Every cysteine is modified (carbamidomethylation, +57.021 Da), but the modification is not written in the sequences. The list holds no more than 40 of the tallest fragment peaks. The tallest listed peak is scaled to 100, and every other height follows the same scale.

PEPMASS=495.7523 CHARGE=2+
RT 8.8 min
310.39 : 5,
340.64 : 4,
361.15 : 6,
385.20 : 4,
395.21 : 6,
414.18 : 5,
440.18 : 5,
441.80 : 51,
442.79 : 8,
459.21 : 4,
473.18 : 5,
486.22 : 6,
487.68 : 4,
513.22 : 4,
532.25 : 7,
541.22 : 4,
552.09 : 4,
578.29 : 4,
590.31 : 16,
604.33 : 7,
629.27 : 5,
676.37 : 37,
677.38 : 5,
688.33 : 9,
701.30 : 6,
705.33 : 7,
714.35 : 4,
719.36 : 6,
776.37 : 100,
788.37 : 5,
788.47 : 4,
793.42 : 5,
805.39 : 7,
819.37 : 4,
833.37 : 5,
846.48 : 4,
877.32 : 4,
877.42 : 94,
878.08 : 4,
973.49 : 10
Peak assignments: 590.31 y6, 719.36 y7 +E, 776.37 y8 +G, 877.42 y9 +T
Proposed sequence: ITGEADSVAK (prob. 90%)
PTMs: none | Chemical formula: C41H71N11O17 | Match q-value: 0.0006 | From protein: K Homology domain-containing protein (PDIGIT_LOCUS5230, A0A9W4XKT4) | Position in protein: 1098-1107 | Taxon: Periconia digitata | Residues whose order the peaks leave open: A5-K10

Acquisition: Source species: Periconia digitata. Experimental condition: strain: Y3 (CNCM I-4278); material: mycelium. The digesting enzyme was trypsin. The experiment used timsTOF Pro as its mass spectrometer.